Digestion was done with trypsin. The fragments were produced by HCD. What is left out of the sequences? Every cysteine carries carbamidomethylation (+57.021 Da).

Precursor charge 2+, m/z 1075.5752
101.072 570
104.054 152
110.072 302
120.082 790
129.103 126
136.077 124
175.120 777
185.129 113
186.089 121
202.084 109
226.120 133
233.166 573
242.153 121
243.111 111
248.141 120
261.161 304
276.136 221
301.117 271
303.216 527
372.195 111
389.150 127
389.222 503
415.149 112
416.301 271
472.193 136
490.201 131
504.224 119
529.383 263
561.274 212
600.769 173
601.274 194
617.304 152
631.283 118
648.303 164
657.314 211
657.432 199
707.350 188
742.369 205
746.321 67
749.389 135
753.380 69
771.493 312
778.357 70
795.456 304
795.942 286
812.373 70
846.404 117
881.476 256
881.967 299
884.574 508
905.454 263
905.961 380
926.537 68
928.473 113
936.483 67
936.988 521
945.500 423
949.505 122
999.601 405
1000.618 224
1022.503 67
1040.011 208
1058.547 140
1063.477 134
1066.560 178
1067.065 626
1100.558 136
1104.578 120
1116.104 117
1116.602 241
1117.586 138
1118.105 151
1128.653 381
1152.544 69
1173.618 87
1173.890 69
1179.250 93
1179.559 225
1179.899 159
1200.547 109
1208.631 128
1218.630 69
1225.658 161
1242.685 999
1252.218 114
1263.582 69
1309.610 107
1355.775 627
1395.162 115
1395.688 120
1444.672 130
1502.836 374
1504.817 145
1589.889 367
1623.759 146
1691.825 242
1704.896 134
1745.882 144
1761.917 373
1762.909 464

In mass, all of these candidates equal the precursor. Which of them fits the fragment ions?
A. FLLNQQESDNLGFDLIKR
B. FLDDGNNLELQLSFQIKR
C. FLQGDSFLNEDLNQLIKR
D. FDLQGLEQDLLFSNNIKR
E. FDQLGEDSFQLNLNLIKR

Option C, FLQGDSFLNEDLNQLIKR. b and y ions that find a matching peak: 6 for A, 5 for B, 22 for C, 5 for D and 6 for E.

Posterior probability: 99%
Peak identities: y(10) at 1242.69; F immonium at 120.08; y(1) at 175.12; y(11) at 1355.78; p-NH3^2 at 1067.07; a(2) at 233.17; Q immonium at 101.07; y(2) at 303.22; y(16)-NH3^2 at 936.99; y(7) at 884.57; b(3) at 389.22; y(15) M+1 at 1762.91; y(16)^2 at 945.50; y(8) at 999.60; y(9) at 1128.65; y(12) at 1502.84; y(15) at 1761.92; y(13) at 1589.89; y(6) at 771.49; b(2) at 261.16; y(13)^2 at 795.46; y(3) at 416.30; internal QGD at 301.12; y(4) at 529.38; y(15)^2 at 881.48; b(5) at 561.27; y(5) at 657.43; p-H2O^2 at 1066.56; b(6) at 648.30; y(10)-NH3 at 1225.66; y(14) at 1704.90; internal LQ at 242.15; internal QG at 186.09; b(6)-NH3 at 631.28; internal NQ at 243.11; b(3)-NH3 at 372.20; b(7)-NH3 at 778.36; y(16)-H2O^2 at 936.48; b(9) at 1022.50